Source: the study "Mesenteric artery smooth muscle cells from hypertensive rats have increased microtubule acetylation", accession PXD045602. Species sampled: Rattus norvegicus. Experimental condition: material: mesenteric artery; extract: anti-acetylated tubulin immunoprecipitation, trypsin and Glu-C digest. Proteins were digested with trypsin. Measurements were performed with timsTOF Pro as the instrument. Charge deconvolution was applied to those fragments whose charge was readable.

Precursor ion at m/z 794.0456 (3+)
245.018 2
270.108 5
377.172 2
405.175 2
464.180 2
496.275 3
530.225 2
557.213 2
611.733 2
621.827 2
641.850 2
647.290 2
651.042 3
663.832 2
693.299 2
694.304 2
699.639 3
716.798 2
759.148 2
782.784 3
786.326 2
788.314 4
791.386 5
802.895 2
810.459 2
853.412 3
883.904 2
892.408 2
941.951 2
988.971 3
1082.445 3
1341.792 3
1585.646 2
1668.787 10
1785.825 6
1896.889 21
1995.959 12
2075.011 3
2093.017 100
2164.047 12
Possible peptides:
* DTAPVLDSDGSYFIYSKLNM(+15.99)K	probable
Modifications: oxidation on M20
Calculated monoisotopic mass: 2379.1304 Da
Share of listed intensity explained: 70%
Cleavages seen: 7 of 20
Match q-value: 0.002
Observed mass: 2379.115 Da
Stretches of unproven order: D1-T2, D9-K21
Labelled peaks: 791.39 = y13^2 | 1668.79 = y14 | 892.41 = y15^2 | 1896.89 = y16 | 1995.96 = y17 | 2093.02 = y18 | 2164.05 = y19 | 883.90 = y15-NH3^2 | 2075.01 = y18-H2O | 270.11 = b3-H2O